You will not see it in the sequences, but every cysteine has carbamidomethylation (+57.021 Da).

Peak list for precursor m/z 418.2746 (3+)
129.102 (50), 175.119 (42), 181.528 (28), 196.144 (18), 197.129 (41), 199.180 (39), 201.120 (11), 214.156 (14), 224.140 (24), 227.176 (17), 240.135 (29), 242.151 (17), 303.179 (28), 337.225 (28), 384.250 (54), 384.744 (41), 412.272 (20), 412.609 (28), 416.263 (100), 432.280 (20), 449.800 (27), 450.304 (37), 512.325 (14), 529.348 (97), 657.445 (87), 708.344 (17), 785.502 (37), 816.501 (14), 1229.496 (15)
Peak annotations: y_1 = 175.119, y_2 = 303.179, y_3 = 416.263, y_4 = 529.348, y_5 = 657.445, y_6 = 785.502, y_7 2+ = 449.800, b_2 = 242.151, y_4-NH3 = 512.325, y_6-NH3 2+ = 384.744, b_2-H2O = 224.140, b_3-H2O = 337.225, a_2 = 214.156, prec-H2O 3+ = 412.272, LL-CO internal = 199.180, LL internal = 227.176, prec-H2O 3+ iso1 = 412.609
Peptide call: QLLLQKLLQR
ID confidence: near certain
Could also be: -
PTMs: none
Elemental formula: C57H105N17O14
Monoisotopic mass: 1251.8027 Da
Explained intensity: 66%
Cleavages seen: 8 of 9
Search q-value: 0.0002
Source protein: Probable ATP-dependent RNA helicase DDX41 (DDX41, Q9UJV9)
Location: 44-53
Organism: Homo sapiens
Precursor neutral mass: 1251.802 Da
Order not fixed by the main ion series: Q1-L2

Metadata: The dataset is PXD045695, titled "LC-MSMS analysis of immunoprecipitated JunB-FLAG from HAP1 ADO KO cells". Organism of origin: Homo sapiens. The study asks whether N-terminal cysteine proteins are acetylated by NatA or oxidised by the oxygen-sensing enzyme ADO. Here, FLAG-tagged JunB was immunoprecipitated from ADO knockout HAP1 cells treated with control siRNA or siRNA against NAA10 or NAA20, with two biological replicates each. The JunB N-terminal acetylation status was then determined by LC-MS/MS. Recorded for this sample: strain: HAP1; material: cells; genotype: ADO knockout, transfected with JUNB-FLAG plasmid; health: chronic myelogenous leukemia derived cell line; treatment: non-targeting control siRNA; dose: 25 nM siRNA; medium: IMDM; extract: JUNB-FLAG immunoprecipitation (Flag-Trap), Arg-C digest. How were the spectra acquired? On Orbitrap Eclipse, using HCD.